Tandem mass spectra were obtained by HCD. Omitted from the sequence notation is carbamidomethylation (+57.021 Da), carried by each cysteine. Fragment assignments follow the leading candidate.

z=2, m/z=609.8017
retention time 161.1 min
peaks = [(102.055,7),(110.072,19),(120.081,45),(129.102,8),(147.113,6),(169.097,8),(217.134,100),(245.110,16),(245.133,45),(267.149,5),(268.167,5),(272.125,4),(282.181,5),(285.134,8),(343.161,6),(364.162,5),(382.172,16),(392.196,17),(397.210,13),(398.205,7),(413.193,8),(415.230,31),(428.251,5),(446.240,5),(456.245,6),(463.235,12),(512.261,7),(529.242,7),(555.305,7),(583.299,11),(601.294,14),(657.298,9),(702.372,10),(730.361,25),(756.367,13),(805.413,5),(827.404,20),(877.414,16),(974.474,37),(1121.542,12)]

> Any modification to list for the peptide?
No modification to report.

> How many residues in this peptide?
A total of 10 residues.

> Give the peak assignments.
245.110 -> y2+, 382.172 -> y3+, 529.242 -> y4+, 657.298 -> y5+, 756.367 -> y6+, 827.404 -> y7+, 1121.542 -> y9+, 392.196 -> b3+, 463.235 -> b4+, 364.162 -> y3-H2O+, 217.134 -> a2+, 601.294 -> precursor-NH3++, 285.134 -> int FH, 413.193 -> int QFH, 446.240 -> int FAVQ, 512.261 -> int VQFH, 102.055 -> imm(E), 110.072 -> imm(H), 120.081 -> imm(F)

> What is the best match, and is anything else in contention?
PFFAVQFHPE
Probability: 0.99
Competing matches: -

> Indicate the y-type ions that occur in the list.
y2, y3, y4, y5, y6, y7 and y9.

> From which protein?
Carbamoyl-phosphate synthase [ammonia], mitochondrial (CPS1, P31327), residues 370 to 379.

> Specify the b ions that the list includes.
b3 and b4.

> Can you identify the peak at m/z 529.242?
m/z 529.242 is assigned as y4+, that is, the last 4 residues (FHPE), charge 1+.